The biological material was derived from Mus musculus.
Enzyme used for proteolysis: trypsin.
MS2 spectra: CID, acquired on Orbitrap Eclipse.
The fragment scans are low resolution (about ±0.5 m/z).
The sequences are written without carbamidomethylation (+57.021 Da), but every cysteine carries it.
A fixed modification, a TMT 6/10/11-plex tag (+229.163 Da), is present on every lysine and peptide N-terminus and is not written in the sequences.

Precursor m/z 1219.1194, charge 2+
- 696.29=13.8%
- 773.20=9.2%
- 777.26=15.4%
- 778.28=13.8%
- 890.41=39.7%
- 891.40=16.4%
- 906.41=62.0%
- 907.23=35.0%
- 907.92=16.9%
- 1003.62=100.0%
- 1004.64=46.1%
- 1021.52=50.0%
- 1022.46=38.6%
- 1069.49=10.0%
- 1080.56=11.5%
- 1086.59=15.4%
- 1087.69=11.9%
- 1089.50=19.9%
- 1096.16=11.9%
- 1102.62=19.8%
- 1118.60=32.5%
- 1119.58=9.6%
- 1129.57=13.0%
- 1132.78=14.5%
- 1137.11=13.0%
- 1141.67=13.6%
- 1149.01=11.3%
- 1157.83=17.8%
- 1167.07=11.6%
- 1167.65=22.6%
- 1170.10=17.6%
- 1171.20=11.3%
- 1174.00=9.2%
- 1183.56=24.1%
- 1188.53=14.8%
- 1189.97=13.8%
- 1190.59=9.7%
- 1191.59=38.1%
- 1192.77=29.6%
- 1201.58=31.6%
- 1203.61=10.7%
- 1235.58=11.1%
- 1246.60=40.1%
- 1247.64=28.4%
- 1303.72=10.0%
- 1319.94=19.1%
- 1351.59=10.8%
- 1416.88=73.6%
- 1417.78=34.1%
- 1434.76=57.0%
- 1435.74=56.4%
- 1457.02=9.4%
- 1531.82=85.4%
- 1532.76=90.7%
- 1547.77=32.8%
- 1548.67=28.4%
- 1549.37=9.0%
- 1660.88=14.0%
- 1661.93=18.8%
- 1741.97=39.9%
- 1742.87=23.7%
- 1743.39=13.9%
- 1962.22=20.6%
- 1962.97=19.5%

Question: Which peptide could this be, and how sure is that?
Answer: ESSLMLLDQGLDPLGYEIQS
Assignment confidence: 99%

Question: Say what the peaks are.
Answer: y6 = 696.29; b6 = 890.41; b6 13C = 891.40; y8 = 906.41; y8 13C = 907.23; b7 = 1003.62; b7 13C = 1004.64; y9 = 1021.52; y9 13C = 1022.46; b8 = 1118.60; b8 13C = 1119.58; y11 = 1191.59; y11 13C = 1192.77; b9 = 1246.60; b9 13C = 1247.64; b10 = 1303.72; b11 = 1416.88; b11 13C = 1417.78; y13 = 1434.76; y13 13C = 1435.74; b12 = 1531.82; b12 13C = 1532.76; y14 = 1547.77; y14 13C = 1548.67; y15 = 1660.88; b14 = 1741.97; b14 13C = 1742.87

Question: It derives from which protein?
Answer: Nuclear pore complex protein Nup107 (Nup107, Q8BH74), residues 907 to 926.

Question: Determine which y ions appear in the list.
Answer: y6, y8, y9, y11, y13, y14 and y15.

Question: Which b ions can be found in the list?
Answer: b6, b7, b8, b9, b10, b11, b12 and b14.